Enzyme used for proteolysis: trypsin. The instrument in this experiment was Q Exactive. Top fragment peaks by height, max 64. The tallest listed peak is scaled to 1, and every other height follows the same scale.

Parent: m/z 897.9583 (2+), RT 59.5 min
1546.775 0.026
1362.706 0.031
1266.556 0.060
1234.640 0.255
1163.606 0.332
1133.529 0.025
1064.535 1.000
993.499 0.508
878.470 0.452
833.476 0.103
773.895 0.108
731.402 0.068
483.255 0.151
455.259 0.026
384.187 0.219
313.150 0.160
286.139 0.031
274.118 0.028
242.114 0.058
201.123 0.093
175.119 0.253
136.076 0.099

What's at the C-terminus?
Arginine, symbol R.

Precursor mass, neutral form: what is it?
Multiplying (m/z − 1.00728) by 2 gives a neutral mass of 1793.902 Da.

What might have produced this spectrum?
1. FTPSGAAVAN[+0.9840]FTVASTPR (99%)

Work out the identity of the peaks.
175.119 y1, 731.402 y7, 878.470 y8, 993.499 y9, 1064.535 y10, 1163.606 y11, 1234.640 y12, 1362.706 y14, 1546.775 y16, 773.895 y16(2+), 201.123 int TV, 242.114 int PSG, 286.139 int TPS, 313.150 int PSGA, 384.187 int PSGAA, 483.255 int PSGAAV

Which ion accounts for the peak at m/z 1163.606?
It is y11 at m/z 1163.606: the last 11 residues (VANFTVASTPR), charge 1+.

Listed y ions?
y1, y7, y8, y9, y10, y11, y12, y14 and y16.

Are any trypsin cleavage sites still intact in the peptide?
Missed sites: 0.